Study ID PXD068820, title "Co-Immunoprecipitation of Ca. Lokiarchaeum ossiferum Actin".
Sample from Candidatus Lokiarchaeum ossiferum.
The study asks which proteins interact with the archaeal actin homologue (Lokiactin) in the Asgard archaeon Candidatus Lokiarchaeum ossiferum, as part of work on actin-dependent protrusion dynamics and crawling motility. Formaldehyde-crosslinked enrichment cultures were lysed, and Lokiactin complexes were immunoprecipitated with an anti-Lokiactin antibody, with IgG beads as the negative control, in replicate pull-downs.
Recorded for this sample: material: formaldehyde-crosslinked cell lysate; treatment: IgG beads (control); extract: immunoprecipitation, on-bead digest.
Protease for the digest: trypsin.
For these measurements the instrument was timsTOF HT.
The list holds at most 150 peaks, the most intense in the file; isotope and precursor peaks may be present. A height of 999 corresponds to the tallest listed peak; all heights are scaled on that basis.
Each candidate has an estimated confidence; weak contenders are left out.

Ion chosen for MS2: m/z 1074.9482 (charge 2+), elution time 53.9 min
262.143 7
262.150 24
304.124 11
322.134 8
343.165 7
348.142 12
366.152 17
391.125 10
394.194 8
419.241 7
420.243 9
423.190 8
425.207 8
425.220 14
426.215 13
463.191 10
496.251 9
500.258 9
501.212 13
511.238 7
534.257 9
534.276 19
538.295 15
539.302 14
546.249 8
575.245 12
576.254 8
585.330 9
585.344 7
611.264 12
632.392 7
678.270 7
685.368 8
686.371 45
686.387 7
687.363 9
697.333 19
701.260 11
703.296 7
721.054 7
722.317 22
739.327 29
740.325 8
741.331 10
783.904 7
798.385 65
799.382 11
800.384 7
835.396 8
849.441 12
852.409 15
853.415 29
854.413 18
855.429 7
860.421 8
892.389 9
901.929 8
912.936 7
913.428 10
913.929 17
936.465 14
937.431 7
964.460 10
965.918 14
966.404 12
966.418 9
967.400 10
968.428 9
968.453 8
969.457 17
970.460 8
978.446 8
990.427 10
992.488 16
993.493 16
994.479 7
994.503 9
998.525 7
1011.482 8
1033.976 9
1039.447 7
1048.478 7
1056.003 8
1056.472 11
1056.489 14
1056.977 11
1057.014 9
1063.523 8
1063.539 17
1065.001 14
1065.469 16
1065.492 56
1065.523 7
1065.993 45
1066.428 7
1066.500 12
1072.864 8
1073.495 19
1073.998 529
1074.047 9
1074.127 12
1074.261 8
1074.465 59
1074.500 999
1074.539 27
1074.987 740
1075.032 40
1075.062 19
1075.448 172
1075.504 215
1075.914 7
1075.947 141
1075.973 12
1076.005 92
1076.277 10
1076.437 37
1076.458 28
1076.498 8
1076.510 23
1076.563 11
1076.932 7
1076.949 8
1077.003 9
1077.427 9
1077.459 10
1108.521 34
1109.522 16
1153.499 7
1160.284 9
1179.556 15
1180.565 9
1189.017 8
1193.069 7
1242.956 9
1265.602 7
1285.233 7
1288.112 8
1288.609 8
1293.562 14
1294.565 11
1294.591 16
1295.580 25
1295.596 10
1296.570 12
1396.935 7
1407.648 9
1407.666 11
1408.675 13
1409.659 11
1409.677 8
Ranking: {"MSFYGDC(cam)YNNVTYDLMR": "99%"}
Modifications: carbamidomethylation on C7
Bonds covered: 8 of 16
From protein: Ornithine carbamoyltransferase (NEF87_004675, A0ABY6HXZ8)
Location: 154-170
Taxon: Candidatus Lokiarchaeum
Order not shown by the fragments: M1-S2, Y4-D6, C7-N9, N10-V11, L15-R17
What each peak is: 348.142 -> b3-H2O, 366.152 -> b3, 419.241 -> y3, 534.276 -> y4, 697.333 -> y5, 701.260 -> b6, 798.385 -> y6, 799.382 -> y6 isotope, 800.384 -> y6 2nd isotope, 892.389 -> y14^2, 965.918 -> y15^2, 966.418 -> y15^2 isotope, 994.479 -> y8-NH3, 1011.482 -> y8, 1066.428 -> p-NH3^2, 1108.521 -> y9-NH3, 1109.522 -> y9-NH3 isotope